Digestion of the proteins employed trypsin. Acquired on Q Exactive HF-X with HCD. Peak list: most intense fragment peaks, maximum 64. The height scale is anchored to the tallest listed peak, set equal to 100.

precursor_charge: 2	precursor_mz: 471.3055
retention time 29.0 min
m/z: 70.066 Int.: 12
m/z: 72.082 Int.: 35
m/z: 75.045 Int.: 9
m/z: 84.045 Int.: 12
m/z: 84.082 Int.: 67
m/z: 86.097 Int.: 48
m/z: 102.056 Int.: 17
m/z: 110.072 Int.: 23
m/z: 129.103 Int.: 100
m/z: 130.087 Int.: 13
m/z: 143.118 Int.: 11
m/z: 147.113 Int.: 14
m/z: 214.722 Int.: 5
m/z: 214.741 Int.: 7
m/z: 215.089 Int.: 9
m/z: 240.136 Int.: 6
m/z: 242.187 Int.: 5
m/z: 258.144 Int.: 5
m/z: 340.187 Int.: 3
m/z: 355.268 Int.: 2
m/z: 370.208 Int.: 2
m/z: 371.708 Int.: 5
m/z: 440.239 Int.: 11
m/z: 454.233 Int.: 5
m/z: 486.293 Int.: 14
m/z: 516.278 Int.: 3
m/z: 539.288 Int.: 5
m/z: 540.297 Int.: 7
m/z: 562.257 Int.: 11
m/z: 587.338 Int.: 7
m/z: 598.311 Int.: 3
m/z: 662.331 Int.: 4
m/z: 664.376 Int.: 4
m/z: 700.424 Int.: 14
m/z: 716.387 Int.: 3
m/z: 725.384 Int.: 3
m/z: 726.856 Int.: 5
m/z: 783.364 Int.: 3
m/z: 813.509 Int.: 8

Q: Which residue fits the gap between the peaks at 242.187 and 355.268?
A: Spacing 113.081 -> leucine or isoleucine (L/I), residue mass 113.084.

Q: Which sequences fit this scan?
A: KIITPLEK
P(correct): 99%

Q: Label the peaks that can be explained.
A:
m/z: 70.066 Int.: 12 P immonium
m/z: 72.082 Int.: 35 ?
m/z: 75.045 Int.: 9 ?
m/z: 84.045 Int.: 12 E-H2O immonium
m/z: 84.082 Int.: 67 K-NH3 immonium
m/z: 86.097 Int.: 48 L/I immonium
m/z: 102.056 Int.: 17 E immonium
m/z: 110.072 Int.: 23 ?
m/z: 129.103 Int.: 100 y1-H2O
m/z: 130.087 Int.: 13 y1-NH3
m/z: 143.118 Int.: 11 ?
m/z: 147.113 Int.: 14 y1
m/z: 214.722 Int.: 5 ?
m/z: 214.741 Int.: 7 ?
m/z: 215.089 Int.: 9 ?
m/z: 240.136 Int.: 6 ?
m/z: 242.187 Int.: 5 b2
m/z: 258.144 Int.: 5 y2-H2O
m/z: 340.187 Int.: 3 internal PLE
m/z: 355.268 Int.: 2 b3
m/z: 370.208 Int.: 2 ?
m/z: 371.708 Int.: 5 ?
m/z: 440.239 Int.: 11 ?
m/z: 454.233 Int.: 5 ?
m/z: 486.293 Int.: 14 y4
m/z: 516.278 Int.: 3 ?
m/z: 539.288 Int.: 5 ?
m/z: 540.297 Int.: 7 ?
m/z: 562.257 Int.: 11 ?
m/z: 587.338 Int.: 7 y5
m/z: 598.311 Int.: 3 ?
m/z: 662.331 Int.: 4 ?
m/z: 664.376 Int.: 4 ?
m/z: 700.424 Int.: 14 y6
m/z: 716.387 Int.: 3 ?
m/z: 725.384 Int.: 3 ?
m/z: 726.856 Int.: 5 ?
m/z: 783.364 Int.: 3 ?
m/z: 813.509 Int.: 8 y7